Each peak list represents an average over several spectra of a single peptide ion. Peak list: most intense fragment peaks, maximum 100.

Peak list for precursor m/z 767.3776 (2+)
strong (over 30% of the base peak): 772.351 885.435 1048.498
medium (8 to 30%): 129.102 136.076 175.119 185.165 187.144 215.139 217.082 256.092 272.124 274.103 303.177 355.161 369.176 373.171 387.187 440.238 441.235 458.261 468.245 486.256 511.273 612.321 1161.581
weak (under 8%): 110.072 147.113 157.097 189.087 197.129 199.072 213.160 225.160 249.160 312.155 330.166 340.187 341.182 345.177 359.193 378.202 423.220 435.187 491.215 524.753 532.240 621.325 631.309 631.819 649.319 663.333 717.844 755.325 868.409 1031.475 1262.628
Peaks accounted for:
mz,ion
175.119,y1 +R
303.177,y2 +Q
440.238,y3 +H
511.273,y4 +A
612.321,y5 +T
772.351,y6 +C[Carbamidomethyl]
885.435,y7 +L
1048.498,y8 +Y
524.753,y8++
1161.581,y9 +L
1262.628,y10 +T
631.819,y10++
717.844,y12++ +GD
157.097,b2 +VG
272.124,b3 +D
373.171,b4 +T
486.256,b5 +L
649.319,b6 +Y
755.325,y6-NH3
868.409,y7-NH3
1031.475,y8-NH3
355.161,b4-H2O
468.245,b5-H2O
631.309,b6-H2O
129.102,a2
345.177,a4
458.261,a5
621.325,a6
187.144,int TL-CO
189.087,int DT-CO
197.129,int TL-H2O
199.072,int DT-H2O
215.139,int TL
217.082,int DT
256.092,int GDT-H2O
274.103,int GDT
312.155,int DTL-H2O
330.166,int DTL
378.202,int TLY
387.187,int GDTL
110.072,immonium H
136.076,immonium Y
441.235,y3 isotope
Peptide call: VGDTLYLC[Carbamidomethyl]TAHQR, 99%
Modified residues: carbamidomethylation on C8
Matched intensity: 89%
Bonds covered: 12 of 12
Species: Escherichia coli

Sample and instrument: Sample organism: Escherichia coli. Fragmentation method: HCD.